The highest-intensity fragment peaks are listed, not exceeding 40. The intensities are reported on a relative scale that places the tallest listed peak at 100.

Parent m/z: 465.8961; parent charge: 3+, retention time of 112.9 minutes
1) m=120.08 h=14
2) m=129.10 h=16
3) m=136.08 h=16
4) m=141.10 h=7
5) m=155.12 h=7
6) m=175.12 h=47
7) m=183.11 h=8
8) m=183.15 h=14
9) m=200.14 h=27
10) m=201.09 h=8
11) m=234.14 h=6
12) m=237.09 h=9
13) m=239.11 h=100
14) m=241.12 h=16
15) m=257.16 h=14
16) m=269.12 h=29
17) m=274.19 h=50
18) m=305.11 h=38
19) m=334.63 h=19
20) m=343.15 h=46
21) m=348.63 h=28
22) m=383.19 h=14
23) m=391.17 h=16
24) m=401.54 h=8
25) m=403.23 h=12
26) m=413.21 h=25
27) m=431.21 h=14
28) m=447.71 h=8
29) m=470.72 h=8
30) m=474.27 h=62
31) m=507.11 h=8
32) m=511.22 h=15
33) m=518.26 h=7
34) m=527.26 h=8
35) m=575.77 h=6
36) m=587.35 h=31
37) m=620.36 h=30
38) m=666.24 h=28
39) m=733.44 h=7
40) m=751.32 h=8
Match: NLDLDSIIAEVR with a calcium ion in place of two protons (+37.947 Da); the site is not settled
ID confidence: 90%
Neutral mass: 1394.666 Da
Identified fragments: 175.12 = y1; 274.19 = y2; 403.23 = y3; 474.27 = y4; 587.35 = y5; 470.72 = y8++; 527.26 = y9++; 343.15 = b3; 257.16 = y2-NH3; 518.26 = y9-H2O++; 575.77 = y10-H2O++; 200.14 = a2

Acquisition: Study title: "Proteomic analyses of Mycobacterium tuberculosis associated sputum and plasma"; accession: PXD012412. Species listed for the study: Mycobacterium tuberculosis and Homo sapiens. Proteomic survey of sputum and blood plasma from people with active tuberculosis, latent tuberculosis and healthy individuals, aiming to find biomarkers that distinguish infection outcomes. Conditions of this sample: extract: FASP tryptic digest. Proteins were cut into peptides with trypsin. Peptides were fragmented with HCD and the spectra were recorded on Q Exactive.